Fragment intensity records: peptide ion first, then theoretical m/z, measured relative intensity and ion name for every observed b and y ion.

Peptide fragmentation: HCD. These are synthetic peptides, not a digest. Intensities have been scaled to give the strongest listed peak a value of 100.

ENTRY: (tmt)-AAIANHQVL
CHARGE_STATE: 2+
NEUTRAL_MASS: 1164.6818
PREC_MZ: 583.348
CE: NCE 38
mass/charge        RA %  assignment
-----------------------------------
   132.1019           6          y1
   231.1703           1          y2
   301.2073           6          b1
   359.2289           1          y3
   372.2444          15          b2
   404.2374          75       b6^2+
   468.2667          72       b7^2+
   485.3285          22          b3
   496.2878           2          y4
   517.8008           6       b8^2+
   556.3656          33          b4
   670.4086         100          b5
   807.4675          15          b6
$$$$

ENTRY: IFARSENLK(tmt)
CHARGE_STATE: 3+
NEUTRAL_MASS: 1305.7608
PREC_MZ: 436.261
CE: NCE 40
mass/charge        RA %  assignment
-----------------------------------
   245.1835           1       y2^2+
   261.1598           6          b2
   376.2757         100          y1
   488.2980           9          b4
   489.3598          24          y2
   523.8114          49       y7^2+
   575.3300           3          b5
   597.3456          62       y8^2+
   603.4027          21          y3
   704.3726           9          b6
   732.4453          10          y4
   818.4155          16          b7
   819.4774          25          y5
$$$$

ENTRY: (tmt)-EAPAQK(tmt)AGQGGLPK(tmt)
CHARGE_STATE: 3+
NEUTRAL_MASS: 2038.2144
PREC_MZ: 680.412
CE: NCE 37
mass/charge        RA %  assignment
-----------------------------------
   359.2128          60          b1
   376.2757          28          y1
   430.2499          46          b2
   473.3285         100          y2
   542.3318          26       b6^2+
   577.8503          18       b7^2+
   586.4125           8          y3
   598.3398          11          b4
   606.3611          16       b8^2+
   643.4340           9          y4
   657.4189          10       y9^2+
   670.3903          20       b9^2+
   698.9011          10      b10^2+
   700.4555          25          y5
   721.4482           6      y10^2+
   726.3984          11          b5
   727.4118          48      b11^2+
   756.9667           4      y11^2+
   783.9539          33      b12^2+
   805.4932          50      y12^2+
   828.5141           6          y6
   841.0117          36      y13^2+
   885.5355          22          y7
   956.5726          20          y8
  1453.8164          10         b11
$$$$